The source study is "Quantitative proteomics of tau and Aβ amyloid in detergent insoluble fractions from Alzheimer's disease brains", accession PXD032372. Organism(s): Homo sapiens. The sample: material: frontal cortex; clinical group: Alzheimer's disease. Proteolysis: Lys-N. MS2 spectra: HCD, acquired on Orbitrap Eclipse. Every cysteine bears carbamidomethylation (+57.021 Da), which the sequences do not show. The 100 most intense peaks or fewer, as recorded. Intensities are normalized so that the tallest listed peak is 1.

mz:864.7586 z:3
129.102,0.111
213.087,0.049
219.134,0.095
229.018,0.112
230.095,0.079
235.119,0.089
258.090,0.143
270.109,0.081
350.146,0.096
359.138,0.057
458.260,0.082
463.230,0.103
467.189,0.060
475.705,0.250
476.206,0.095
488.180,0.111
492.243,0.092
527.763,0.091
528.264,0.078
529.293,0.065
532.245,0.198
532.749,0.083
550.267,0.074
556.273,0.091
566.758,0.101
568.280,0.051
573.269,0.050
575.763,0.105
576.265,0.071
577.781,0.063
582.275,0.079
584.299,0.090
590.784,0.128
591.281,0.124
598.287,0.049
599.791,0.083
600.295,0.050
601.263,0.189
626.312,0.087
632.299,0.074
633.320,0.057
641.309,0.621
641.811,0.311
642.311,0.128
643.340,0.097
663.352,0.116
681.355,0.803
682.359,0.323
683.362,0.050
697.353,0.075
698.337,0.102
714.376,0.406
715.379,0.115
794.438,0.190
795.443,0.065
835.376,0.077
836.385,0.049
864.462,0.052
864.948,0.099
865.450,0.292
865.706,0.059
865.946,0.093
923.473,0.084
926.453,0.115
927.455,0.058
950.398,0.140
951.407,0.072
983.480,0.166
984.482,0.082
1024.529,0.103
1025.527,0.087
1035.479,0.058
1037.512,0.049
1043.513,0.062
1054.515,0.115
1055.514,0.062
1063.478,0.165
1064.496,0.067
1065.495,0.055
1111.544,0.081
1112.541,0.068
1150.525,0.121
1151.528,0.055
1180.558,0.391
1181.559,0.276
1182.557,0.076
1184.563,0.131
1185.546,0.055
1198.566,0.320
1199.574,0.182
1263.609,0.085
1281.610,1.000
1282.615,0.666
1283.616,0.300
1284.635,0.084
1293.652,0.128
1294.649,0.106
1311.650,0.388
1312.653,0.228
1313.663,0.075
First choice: KSEIANAPDGAGSLPCTELPHDLSL
Confidence: 0.99
Molecular formula: C110H178N30O40S | Mass error: +0.1 ppm | Matched intensity: 77% | Protein: Reticulon-4 (RTN4, Q9NQC3) | Organism: Homo sapiens | Neutral mass: 2591.254 Da | Order taken from the database: K1-I4, P8-D9, H21-L23, S24-L25
Fragment assignments: 213.087 is internal-PD; 219.134 is y2; 230.095 is internal-PC-CO; 235.119 is internal-PH; 258.090 is internal-PC; 270.109 is internal-PDG; 350.146 is internal-PHD; 359.138 is internal-PCT; 458.260 is b4; 463.230 is internal-LPHD; 488.180 is internal-PCTE; 492.243 is b10 2+; 527.763 is b11 2+; 528.264 is b11 2+ M+1; 529.293 is b5; 556.273 is b12 2+; 584.299 is y5; 590.784 is b13-H2O 2+; 591.281 is b13-H2O 2+ M+1; 599.791 is b13 2+; 600.295 is b13 2+ M+1; 601.263 is internal-PCTEL; 626.312 is b6-NH3; 632.299 is y11-H2O 2+; 641.309 is y11 2+; 641.811 is y11 2+ M+1; 642.311 is y11 2+ M+2; 643.340 is b6; 663.352 is y6-H2O; 681.355 is y6; 682.359 is y6 M+1; 683.362 is y6 M+2; 697.353 is b7-NH3; 714.376 is b7; 715.379 is b7 M+1; 794.438 is y7; 795.443 is y7 M+1; 923.473 is y8; 926.453 is b9; 927.455 is b9 M+1; 983.480 is b10; 984.482 is b10 M+1; 1024.529 is y9; 1025.527 is y9 M+1; 1054.515 is b11; 1055.514 is b11 M+1; 1064.496 is b21-H2O 2+; 1111.544 is b12; 1112.541 is b12 M+1; 1180.558 is b13-H2O; 1181.559 is b13-H2O M+1; 1182.557 is b13-H2O M+2; 1184.563 is y10; 1198.566 is b13; 1199.574 is b13 M+1; 1263.609 is y11-H2O; 1281.610 is y11; 1282.615 is y11 M+1; 1283.616 is y11 M+2; 1293.652 is b14-H2O; 1294.649 is b14-H2O M+1; 1311.650 is b14; 1312.653 is b14 M+1; 1313.663 is b14 M+2